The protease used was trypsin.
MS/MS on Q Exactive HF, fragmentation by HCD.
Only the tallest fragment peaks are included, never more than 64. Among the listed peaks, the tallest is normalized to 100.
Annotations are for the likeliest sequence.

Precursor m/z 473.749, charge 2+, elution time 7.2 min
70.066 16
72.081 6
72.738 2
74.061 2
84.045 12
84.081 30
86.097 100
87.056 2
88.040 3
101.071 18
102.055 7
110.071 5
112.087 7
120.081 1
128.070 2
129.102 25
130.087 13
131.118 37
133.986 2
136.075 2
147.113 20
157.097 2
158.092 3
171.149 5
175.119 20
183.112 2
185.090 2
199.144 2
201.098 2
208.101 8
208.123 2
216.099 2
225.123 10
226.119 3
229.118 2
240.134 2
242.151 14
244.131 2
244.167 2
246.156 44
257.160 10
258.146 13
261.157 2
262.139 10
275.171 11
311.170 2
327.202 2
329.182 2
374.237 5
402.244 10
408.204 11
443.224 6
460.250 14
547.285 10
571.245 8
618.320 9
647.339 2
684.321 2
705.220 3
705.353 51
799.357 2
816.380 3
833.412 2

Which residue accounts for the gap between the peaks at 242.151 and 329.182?
Delta = 87.031; match: serine (S) (residue mass 87.032).

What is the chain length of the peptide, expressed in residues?
9 residues.

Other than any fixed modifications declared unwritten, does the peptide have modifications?
No, there is none to report.

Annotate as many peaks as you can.
175.119 = y1 +R | 460.250 = y4 +PST | 547.285 = y5 +S | 618.320 = y6 +A | 705.353 = y7 +S | 833.412 = y8 +Q | 242.151 = b2 +LQ | 329.182 = b3 +S | 158.092 = y1-NH3 | 443.224 = y4-NH3 | 816.380 = y8-NH3 | 408.204 = y8-H2O(2+) | 225.123 = b2-NH3 | 311.170 = b3-H2O | 157.097 = SP-CO internal | 185.090 = SP internal | 216.099 = QS internal | 70.066 = imm. P | 74.061 = imm. T | 84.045 = imm. Q-NH3 | 86.097 = imm. L/I | 101.071 = imm. Q | 112.087 = imm. R-NH3

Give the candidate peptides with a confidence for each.
LQSASPSTR, probability 99%

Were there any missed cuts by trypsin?
Zero.

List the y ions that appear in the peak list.
y1, y4, y5, y6, y7 and y8.

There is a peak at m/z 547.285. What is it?
Peak m/z 547.285 -> y5: the last 5 residues (SPSTR), charge 1+.

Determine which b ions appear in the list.
b2 and b3.